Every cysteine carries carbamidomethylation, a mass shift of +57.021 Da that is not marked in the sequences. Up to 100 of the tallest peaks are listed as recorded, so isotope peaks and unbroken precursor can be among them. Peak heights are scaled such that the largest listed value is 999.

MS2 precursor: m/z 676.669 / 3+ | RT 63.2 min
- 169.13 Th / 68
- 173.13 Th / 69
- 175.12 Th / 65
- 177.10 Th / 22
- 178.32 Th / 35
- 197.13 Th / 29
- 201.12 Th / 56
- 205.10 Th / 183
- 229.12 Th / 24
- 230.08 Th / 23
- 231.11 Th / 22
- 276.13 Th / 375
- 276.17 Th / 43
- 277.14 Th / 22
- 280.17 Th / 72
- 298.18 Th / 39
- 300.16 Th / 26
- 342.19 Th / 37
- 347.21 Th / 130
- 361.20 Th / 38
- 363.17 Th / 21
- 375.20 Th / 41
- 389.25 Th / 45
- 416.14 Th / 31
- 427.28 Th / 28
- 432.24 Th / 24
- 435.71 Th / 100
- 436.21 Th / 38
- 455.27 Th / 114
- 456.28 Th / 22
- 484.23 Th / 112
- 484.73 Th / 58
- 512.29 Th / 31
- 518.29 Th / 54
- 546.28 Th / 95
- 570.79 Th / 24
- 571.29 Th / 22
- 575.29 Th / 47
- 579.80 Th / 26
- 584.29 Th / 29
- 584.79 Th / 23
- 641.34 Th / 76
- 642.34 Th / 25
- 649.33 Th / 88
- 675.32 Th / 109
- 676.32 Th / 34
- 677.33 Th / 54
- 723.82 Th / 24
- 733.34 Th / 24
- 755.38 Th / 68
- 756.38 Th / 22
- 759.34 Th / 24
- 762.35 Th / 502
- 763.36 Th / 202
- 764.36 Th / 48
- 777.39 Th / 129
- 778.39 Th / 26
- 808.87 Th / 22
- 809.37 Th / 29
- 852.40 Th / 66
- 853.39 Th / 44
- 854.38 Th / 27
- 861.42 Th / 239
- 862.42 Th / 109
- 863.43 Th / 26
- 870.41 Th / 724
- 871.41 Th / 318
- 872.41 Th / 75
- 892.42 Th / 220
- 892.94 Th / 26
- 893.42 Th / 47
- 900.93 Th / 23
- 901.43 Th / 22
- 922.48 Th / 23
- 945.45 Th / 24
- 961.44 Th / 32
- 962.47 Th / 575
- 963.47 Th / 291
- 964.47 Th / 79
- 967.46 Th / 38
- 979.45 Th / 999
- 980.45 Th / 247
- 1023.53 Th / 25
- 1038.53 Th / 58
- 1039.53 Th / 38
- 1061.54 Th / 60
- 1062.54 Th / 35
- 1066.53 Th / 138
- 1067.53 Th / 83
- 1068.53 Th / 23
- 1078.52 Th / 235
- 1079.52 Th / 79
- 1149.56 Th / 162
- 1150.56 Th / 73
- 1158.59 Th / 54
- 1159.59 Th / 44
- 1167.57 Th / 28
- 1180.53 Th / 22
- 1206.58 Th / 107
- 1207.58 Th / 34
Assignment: RGQIGENDPVTVSENAWR
Confidence in the match: moderate, 75%
Other candidates: RGQLGENDPVTVSENAWR - very low, 25%
These differ only by I and L, which have the same mass.
Observed mass: 2026.985 Da
Annotation (best match): b8 at 870.41, y8 at 962.47, y6 at 762.35, b8 iso1 at 871.41, y8 iso1 at 963.47, y7 at 861.42, y6 iso1 at 763.36, b11-H2O at 1149.56, b10 at 1066.53, b4 at 455.27, b9 2+ at 484.23, y7 iso1 at 862.42, b8 2+ at 435.71, y4 at 546.28, b10 iso1 at 1067.53, y8 iso2 at 964.47, b6 at 641.34, b8 iso2 at 872.41, b11-H2O iso1 at 1150.56, int PVT-H2O at 280.17, int VT-CO at 173.13, int PV-CO at 169.13, b7 at 755.38, b8-H2O at 852.40, y1 at 175.12, y9 at 1061.54, b9 2+ iso1 at 484.73, a10 at 1038.53, int VT at 201.12, y10 at 1158.59, y6 iso2 at 764.36, b11-H2O 2+ at 575.29, b8-NH3 at 853.39, y10 iso1 at 1159.59, int PVT at 298.18, b8 2+ iso1 at 436.21, a10 iso1 at 1039.53, b9 at 967.46, y2 at 361.20, b3 at 342.19, y9 iso1 at 1062.54, int GEND at 416.14, b5 at 512.29, b11 2+ at 584.29, int PV at 197.13, a4 at 427.28, b11 at 1167.57, b8-NH3 iso1 at 854.38, y10 2+ at 579.80, y7 iso2 at 863.43, int IGE at 300.16, b6 iso1 at 642.34, y10-H2O 2+ at 570.79, y3 at 432.24, y8-NH3 at 945.45, b10 iso2 at 1068.53, b11 2+ iso1 at 584.79, int ND at 230.08, b4 iso1 at 456.28, y10-H2O 2+ iso1 at 571.29, b7 iso1 at 756.38
Likely co-fragmented peptide: FGAVSDQMEITR, charge 2, m/z 677.33; its peaks: b2 at 205.10, b3 at 276.13, y2 at 276.17, b4 at 375.20, y3 at 389.25, y4 at 518.29, y5 at 649.33, y6 at 777.39, y7 at 892.42, y8 at 979.45, y9 at 1078.52, y11 at 1206.58

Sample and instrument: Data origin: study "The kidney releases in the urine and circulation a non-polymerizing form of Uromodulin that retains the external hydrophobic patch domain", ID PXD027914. Sample conditions: organism: Homo sapiens; method: Orbitrap Fusion Lumos, trypsin digest, EThcD. The digest was prepared with trypsin. The spectra were recorded with HCD fragmentation.